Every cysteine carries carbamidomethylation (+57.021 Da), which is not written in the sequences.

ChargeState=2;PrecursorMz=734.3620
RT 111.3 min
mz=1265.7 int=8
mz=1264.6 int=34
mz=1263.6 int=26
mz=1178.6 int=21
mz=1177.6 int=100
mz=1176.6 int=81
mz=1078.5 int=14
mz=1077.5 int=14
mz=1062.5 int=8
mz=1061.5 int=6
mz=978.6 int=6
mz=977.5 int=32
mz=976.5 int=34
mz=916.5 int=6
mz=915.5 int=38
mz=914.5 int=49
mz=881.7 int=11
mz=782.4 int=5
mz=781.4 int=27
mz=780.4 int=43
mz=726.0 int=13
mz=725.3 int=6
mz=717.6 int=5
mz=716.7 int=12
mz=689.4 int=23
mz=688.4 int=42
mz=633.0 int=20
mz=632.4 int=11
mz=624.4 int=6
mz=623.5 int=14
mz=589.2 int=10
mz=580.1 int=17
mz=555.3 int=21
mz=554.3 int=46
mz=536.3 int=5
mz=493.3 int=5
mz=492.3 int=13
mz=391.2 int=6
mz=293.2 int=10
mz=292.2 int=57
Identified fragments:
292.2	y2
391.2	y3
492.3	y4
688.4	y6
914.5	y8
1061.5	y9
554.3	b4
780.4	b6
976.5	b8
1077.5	b9
1176.6	b10
1263.6	b11
632.4	b11^2+
536.3	b4-18
623.5	a5 or b11-18^2+
725.3	precursor-18^2+
493.3	y4 isotope
555.3	b4 isotope
689.4	y6 isotope
781.4	b6 isotope
Possible peptides:
1. KDYFPEPVTVSW (prob. 0.99)
Elemental formula: C71H98N14O20; Calculated mass: 1466.7082 Da; Mass error: +0.9 ppm; Intensity explained: 59%; Observed mass: 1466.709 Da

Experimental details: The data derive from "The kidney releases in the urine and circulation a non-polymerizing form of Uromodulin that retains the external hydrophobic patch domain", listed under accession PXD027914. Origin (species): Homo sapiens. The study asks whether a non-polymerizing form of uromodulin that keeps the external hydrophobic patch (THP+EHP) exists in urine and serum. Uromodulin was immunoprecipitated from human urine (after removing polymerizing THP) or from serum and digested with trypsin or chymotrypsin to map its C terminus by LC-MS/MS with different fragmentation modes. Sample details: method: Orbitrap Fusion Lumos, chymotrypsin digest, CID. The digestion used chymotrypsin. The spectra were recorded with CID fragmentation. Fragment tolerance: 0.5 m/z.